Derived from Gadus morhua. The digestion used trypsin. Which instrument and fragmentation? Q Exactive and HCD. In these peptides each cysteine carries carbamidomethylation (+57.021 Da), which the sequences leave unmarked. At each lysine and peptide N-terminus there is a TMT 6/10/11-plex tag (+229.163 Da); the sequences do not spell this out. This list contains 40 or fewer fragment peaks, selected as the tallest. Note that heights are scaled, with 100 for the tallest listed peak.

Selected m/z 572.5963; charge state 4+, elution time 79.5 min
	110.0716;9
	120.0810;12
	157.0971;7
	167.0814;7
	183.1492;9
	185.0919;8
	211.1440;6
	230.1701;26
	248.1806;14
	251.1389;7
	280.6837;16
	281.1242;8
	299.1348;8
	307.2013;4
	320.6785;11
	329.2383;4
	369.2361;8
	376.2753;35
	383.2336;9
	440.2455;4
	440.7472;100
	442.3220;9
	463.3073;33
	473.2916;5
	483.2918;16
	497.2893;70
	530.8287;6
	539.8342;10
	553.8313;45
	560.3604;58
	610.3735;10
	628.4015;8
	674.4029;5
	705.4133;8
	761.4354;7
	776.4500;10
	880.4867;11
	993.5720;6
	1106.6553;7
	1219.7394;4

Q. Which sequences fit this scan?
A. VIWHDLLLPIPSNPSK
Probability: 99%

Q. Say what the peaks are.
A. 110.0716 imm H, 157.0971 PS-CO internal, 167.0814 PS-H2O internal, 183.1492 LP-CO internal, 185.0919 PS internal, 211.1440 LP internal, 230.1701 whole tag, 280.6837 y3²⁺, 281.1242 PSN-H2O internal, 299.1348 PSN internal, 329.2383 b1, 376.2753 y1, 383.2336 b4²⁺, 440.7472 b5²⁺, 442.3220 b2, 463.3073 y2, 497.2893 b6²⁺, 553.8313 b7²⁺, 560.3604 y3, 610.3735 b8²⁺, 628.4015 b3, 674.4029 y4, 761.4354 y5, 880.4867 b5, 993.5720 b6, 1106.6553 b7, 1219.7394 b8

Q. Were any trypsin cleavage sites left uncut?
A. Missed sites: 0.